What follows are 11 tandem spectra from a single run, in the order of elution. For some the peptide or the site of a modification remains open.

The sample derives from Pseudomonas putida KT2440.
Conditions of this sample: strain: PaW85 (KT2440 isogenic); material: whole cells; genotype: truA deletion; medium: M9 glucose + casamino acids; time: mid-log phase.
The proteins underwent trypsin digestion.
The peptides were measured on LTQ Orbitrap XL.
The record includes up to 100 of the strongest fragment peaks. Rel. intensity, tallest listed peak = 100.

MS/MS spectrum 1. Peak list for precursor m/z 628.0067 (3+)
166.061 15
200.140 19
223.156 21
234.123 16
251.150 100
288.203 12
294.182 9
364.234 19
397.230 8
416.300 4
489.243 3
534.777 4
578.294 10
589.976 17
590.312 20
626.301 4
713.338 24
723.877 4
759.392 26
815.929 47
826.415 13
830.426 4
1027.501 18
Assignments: 294.182 is y2; 830.426 is y7; 723.877 is y14 2+; 759.392 is y15 2+; 815.929 is y16 2+; 589.976 is y17 3+; 251.150 is b2; 364.234 is b3; 223.156 is a2; 200.140 is internal AK; 590.312 is y17 3+ isotope
Shortlist:
1. LHLASTGATAKDNVAHFK via the M+1 peak | 90%
PTMs: none
Elemental formula: C83H133N25O25

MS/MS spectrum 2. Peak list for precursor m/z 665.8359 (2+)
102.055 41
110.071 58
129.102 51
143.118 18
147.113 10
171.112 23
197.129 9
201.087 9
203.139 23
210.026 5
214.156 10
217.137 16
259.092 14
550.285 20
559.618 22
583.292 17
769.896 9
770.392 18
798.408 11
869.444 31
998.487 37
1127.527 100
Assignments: 203.139 is y2; 171.112 is b2; 798.408 is b7; 869.444 is b8; 998.487 is b9; 1127.527 is b10; 143.118 is a2; 201.087 is internal AE; 259.092 is internal EE; 102.055 is immonium E
Shortlist:
1. AVVREDQAEELA via the M+1 peak | 90%
PTMs: none
Elemental formula: C55H92N16O22

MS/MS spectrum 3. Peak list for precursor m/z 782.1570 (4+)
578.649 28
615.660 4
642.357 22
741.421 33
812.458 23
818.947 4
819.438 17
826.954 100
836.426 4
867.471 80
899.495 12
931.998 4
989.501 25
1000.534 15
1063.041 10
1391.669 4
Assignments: 819.438 is y7; 818.947 is y14 2+; 867.471 is y15 2+; 578.649 is y15 3+; 931.998 is y16 2+; 989.501 is y17 2+; 1063.041 is y18 2+; 642.357 is b6; 741.421 is b7; 812.458 is b8; 899.495 is b9; 1000.534 is b10; 1391.669 is b13
Shortlist:
1. TVRGEVVASTFDEPPTRHVQVAEMVIEK via the M+1 peak | 90%
PTMs: none
Elemental formula: C136H222N38O44S

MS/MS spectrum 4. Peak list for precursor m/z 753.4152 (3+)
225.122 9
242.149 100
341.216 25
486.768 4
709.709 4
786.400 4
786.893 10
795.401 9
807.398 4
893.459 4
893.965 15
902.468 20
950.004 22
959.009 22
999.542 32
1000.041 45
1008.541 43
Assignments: 486.768 is y7 2+; 795.401 is y12 2+; 902.468 is y14 2+; 959.009 is y15 2+; 1008.541 is y16 2+; 242.149 is b2; 341.216 is b3; 786.400 is y12-H2O 2+; 786.893 is y12-NH3 2+; 893.459 is y14-H2O 2+; 950.004 is y15-H2O 2+; 999.542 is y16-H2O 2+; 225.122 is b2-NH3; 893.965 is y14-H2O 2+ isotope; 1000.041 is y16-H2O 2+ isotope
Shortlist:
1. LQVLTLPYELDRDREIQR via the M+1 peak | 90%
PTMs: none
Elemental formula: C99H165N29O31

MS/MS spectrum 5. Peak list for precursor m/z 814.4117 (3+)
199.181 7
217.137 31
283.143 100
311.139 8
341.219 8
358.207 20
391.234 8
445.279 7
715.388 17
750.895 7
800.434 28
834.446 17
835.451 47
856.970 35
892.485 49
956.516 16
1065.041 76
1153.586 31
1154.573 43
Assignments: 445.279 is y4; 750.895 is y13 2+; 800.434 is y14 2+; 856.970 is y15 2+; 892.485 is y16 2+; 956.516 is y17 2+; 1065.041 is y19 2+; 311.139 is b2; 283.143 is a2
Shortlist:
1. YFGC[Carbamidomethyl]QALVLC[Carbamidomethyl]PTRELADQVAK via the M+2 peak | 75%
2. YFGC[Carbamidomethyl]QALVIC[Carbamidomethyl]PTRELADQVAK via the M+2 peak | 15%
Leucine and isoleucine cannot be told apart here.

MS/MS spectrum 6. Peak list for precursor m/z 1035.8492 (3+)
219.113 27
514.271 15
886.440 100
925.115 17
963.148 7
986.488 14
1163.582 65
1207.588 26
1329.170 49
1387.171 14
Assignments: 514.271 is y4; 986.488 is y16 2+; 1163.582 is y19 2+; 1329.170 is y22 2+; 219.113 is b2
Shortlist:
1. AFLDPFSPEKPEETRFWQGVLDTTHR via the M+2 peak | 60%
2. other | 40%

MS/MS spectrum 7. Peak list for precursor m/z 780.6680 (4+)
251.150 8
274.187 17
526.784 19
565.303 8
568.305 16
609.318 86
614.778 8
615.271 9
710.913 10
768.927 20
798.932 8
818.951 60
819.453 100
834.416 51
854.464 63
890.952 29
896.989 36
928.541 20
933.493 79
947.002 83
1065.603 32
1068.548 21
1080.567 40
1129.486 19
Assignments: 928.541 is y8; 1065.603 is y9; 710.913 is y12 2+; 818.951 is y14 2+; 854.464 is y15 2+; 947.002 is y17 2+; 819.453 is y14 2+ isotope
Shortlist:
1. VM[Oxidation]IHQPLGGFQGQATDIEIHAQEILNIK via the M+3 peak | 55%
2. other | 45%

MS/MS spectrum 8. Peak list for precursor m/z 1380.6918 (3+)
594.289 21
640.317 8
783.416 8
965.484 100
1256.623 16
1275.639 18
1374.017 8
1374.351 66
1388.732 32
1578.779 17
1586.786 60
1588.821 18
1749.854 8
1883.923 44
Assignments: 783.416 is y8; 1275.639 is y12; 1388.732 is y13; 1588.821 is y15; 1749.854 is y33 2+; 1883.923 is y36 2+; 640.317 is b6; 965.484 is b9; 1578.779 is y30-NH3 2+; 1374.017 is p-H2O 3+; 1374.351 is p-NH3 3+; 594.289 is internal PGNPLD
Shortlist:
1. GWKPGNPLDPQTTVGALVDTQQMN[Deamidated]TVLSYIEAGHKDGAK via the M+2 peak | 35%
2. GWKPGNPLDPQTTVGALVDTQQMNTVLSYIEAGHKDGAK via the M+3 peak | 5%
3. GWKPGNPLDPQTTVGALVDTQ[Deamidated]QMNTVLSYIEAGHKDGAK via the M+2 peak | 5%
4. GWKPGNPLDPQTTVGALVDTQQ[Deamidated]MNTVLSYIEAGHKDGAK via the M+2 peak | 5%
5. other | 50%
The 1 Da shift has two readings: isotope or deamidation.

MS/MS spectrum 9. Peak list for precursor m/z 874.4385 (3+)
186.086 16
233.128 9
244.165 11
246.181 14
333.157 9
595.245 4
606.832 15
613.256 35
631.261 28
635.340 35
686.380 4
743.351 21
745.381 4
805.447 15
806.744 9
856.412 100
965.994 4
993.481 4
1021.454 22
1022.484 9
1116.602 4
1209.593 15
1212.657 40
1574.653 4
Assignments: 246.181 is y2; 635.340 is y5; 805.447 is y7; 965.994 is y17 2+; 1116.602 is y20 2+; 806.744 is y21 3+; 1574.653 is b14; 993.481 is b18 2+
Shortlist:
1. SDWSTLSHTADMLEKLGIPYEVK via the M+1 peak | 90%
PTMs: none
Elemental formula: C117H182N28O38S

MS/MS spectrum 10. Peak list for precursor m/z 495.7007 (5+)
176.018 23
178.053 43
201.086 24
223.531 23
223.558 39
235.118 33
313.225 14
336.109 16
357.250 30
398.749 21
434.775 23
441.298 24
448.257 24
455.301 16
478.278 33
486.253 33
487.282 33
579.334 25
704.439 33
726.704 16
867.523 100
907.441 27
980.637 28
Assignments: 357.250 is y3; 704.439 is y6; 867.523 is y7; 398.749 is b7 2+; 455.301 is b8 2+; 980.637 is b9
Shortlist:
1. RKVIDALIALVNAEVYPHIPLK via the M+2 peak | 90%
PTMs: none
Elemental formula: C116H194N30O29

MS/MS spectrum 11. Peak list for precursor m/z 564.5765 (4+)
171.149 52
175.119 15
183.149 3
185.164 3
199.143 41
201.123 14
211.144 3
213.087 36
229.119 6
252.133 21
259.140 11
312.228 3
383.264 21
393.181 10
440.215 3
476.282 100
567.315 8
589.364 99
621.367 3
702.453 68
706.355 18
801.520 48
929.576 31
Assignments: 175.119 is y1; 476.282 is y4; 589.364 is y5; 702.453 is y6; 801.520 is y7; 929.576 is y8; 199.143 is b2; 312.228 is b3; 383.264 is b4; 259.140 is y2-NH3; 171.149 is a2; 201.123 is internal LS; 213.087 is internal PD; 440.215 is internal PDVQ
Shortlist:
1. VVLAPATAGFSPDVQVLLSITR via the M+1 peak | 90%
PTMs: none
Elemental formula: C103H172N26O30